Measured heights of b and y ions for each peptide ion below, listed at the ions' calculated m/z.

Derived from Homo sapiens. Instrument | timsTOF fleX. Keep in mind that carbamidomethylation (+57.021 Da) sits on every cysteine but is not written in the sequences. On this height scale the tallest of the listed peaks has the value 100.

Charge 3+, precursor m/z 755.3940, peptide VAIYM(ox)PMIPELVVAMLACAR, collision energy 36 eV
* mz 721.35 | RelativeIntensity 100 | ann y6
* mz 792.39 | RelativeIntensity 21 | ann y7
* mz 891.45 | RelativeIntensity 18 | ann y8
* mz 935.47 | RelativeIntensity 62 | ann b8
* mz 990.52 | RelativeIntensity 84 | ann y9
* mz 1161.57 | RelativeIntensity 49 | ann b10

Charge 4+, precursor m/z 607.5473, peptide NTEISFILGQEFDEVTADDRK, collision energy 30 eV
* mz 533.27 | RelativeIntensity 54 | ann y4
* mz 805.41 | RelativeIntensity 90 | ann b7
* mz 811.89 | RelativeIntensity 100 | ann y14^2
* mz 918.49 | RelativeIntensity 39 | ann b8
* mz 933.46 | RelativeIntensity 16 | ann y8
* mz 985.48 | RelativeIntensity 75 | ann y17^2
* mz 1048.49 | RelativeIntensity 40 | ann y9

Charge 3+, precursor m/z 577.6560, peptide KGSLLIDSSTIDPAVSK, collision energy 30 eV
* mz 501.30 | RelativeIntensity 27 | ann y5
* mz 727.43 | RelativeIntensity 38 | ann b7
* mz 830.46 | RelativeIntensity 54 | ann y8
* mz 901.50 | RelativeIntensity 100 | ann b9
* mz 917.49 | RelativeIntensity 12 | ann y9
* mz 1002.55 | RelativeIntensity 59 | ann b10
* mz 1004.53 | RelativeIntensity 51 | ann y10
* mz 1119.55 | RelativeIntensity 50 | ann y11

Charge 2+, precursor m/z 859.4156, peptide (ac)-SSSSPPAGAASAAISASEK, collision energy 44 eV
* mz 656.29 | RelativeIntensity 100 | ann b7
* mz 855.38 | RelativeIntensity 16 | ann b10
* mz 863.45 | RelativeIntensity 20 | ann y9
* mz 934.48 | RelativeIntensity 91 | ann y10
* mz 1005.52 | RelativeIntensity 38 | ann y11
* mz 1062.54 | RelativeIntensity 67 | ann y12
* mz 1084.49 | RelativeIntensity 41 | ann b13